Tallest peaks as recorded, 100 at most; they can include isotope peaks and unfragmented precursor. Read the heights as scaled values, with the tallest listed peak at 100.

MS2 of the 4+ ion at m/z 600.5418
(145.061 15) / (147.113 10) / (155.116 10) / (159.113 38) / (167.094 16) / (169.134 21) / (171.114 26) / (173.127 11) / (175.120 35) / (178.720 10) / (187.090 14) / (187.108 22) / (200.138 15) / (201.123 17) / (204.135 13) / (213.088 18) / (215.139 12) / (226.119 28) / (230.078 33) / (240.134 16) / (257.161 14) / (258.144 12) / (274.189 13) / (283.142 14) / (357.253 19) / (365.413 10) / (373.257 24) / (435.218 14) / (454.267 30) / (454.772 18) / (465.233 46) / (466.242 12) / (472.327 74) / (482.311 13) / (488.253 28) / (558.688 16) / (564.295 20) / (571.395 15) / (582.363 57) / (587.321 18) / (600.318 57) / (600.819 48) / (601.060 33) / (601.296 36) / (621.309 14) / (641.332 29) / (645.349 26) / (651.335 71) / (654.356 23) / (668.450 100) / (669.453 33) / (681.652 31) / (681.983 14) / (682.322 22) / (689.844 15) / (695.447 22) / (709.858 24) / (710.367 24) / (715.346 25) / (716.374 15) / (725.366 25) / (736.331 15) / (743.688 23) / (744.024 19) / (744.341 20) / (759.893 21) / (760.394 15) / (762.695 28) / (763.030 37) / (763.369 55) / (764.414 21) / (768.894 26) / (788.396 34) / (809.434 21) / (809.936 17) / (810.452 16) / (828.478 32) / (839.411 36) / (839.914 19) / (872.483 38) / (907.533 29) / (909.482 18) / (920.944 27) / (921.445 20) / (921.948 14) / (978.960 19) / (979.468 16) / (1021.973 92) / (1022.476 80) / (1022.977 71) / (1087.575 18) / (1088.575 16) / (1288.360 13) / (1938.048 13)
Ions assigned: 668.450 y(6), 1021.973 y(16) 2+, 1022.476 y(16) 2+ 13C, 472.327 y(4), 1022.977 y(16) 2+ 13C2, 763.369 y(19) 3+ 13C2, 763.030 y(19) 3+ 13C, 839.411 y(13) 2+, 175.120 y(1), 669.453 y(6) 13C, 828.478 y(7), 681.652 y(16) 3+, 641.332 y(10) 2+, 762.695 y(19) 3+, 920.944 y(14) 2+, 171.114 b(2), 709.858 y(11) 2+, 373.257 y(3), 743.688 y(18) 3+, 682.322 y(16) 3+ 13C2, 921.445 y(14) 2+ 13C, 744.024 y(18) 3+ 13C, 839.914 y(13) 2+ 13C, 1087.575 y(9), 1088.575 y(9) 13C, 240.134 b(3)-H2O, 571.395 y(5), 921.948 y(14) 2+ 13C2, 681.983 y(16) 3+ 13C, 257.161 y(2)-NH3, 274.189 y(2), 258.144 b(3)
Rank 1: LGSVSDYC(cam)VHH(cam)C(cam)VC(cam)PVVVVR
Certainty: 80%
Other contenders: LGSVSDYC(cam)VH(cam)HC(cam)VC(cam)PVVVVR 5%
Too few site-determining ions to place the modification firmly.
Observed mass: 2398.138 Da

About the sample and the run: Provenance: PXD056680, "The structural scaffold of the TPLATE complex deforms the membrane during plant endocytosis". Sampled organism(s): Arabidopsis thaliana. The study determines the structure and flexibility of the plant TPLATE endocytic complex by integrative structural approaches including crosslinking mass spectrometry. The enzyme used for digestion was trypsin.